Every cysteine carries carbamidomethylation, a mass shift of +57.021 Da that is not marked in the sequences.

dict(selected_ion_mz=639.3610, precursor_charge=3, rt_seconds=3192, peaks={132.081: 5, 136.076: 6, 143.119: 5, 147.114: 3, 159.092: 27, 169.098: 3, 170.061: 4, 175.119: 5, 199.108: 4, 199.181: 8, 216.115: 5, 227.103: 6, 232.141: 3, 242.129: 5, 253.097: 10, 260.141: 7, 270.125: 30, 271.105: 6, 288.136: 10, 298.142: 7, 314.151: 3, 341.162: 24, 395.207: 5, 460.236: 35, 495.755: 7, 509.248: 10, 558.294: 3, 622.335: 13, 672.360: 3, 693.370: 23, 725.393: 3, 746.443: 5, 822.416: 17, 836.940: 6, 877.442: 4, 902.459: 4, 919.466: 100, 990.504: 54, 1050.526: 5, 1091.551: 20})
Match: LLQEAHDLHLSSLQLAK
Estimated confidence: toss-up, 60%
Other contenders: none in contention
Fragment annotation: [(147.11, "y1"), (746.44, "y7"), (836.94, "y15-NH3++"), (902.46, "b8-H2O"), (199.18, "a2")]
Likely interfering peptide: WTAPEALNYGR, charge 2, m/z 639.32; its peaks: y1 175.12, y2 232.14, b2 288.14, y3 395.21, y4 509.25, y5 622.34, y6 693.37, y7 822.42, y8 919.47, y9 990.50, y10 1091.55

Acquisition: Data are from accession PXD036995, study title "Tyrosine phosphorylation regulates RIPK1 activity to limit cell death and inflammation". Taxonomy: Homo sapiens. Conditions of this sample: strain: HEK293T; material: cells; genotype: overexpression of Flag-tagged human RIPK1; treatment: anti-Flag pull-down of Flag-RIPK1; extract: anti-Flag immunoprecipitate, in-gel tryptic digest. Digestion enzyme: trypsin. Spectra were acquired by HCD fragmentation; the instrument was Orbitrap Fusion.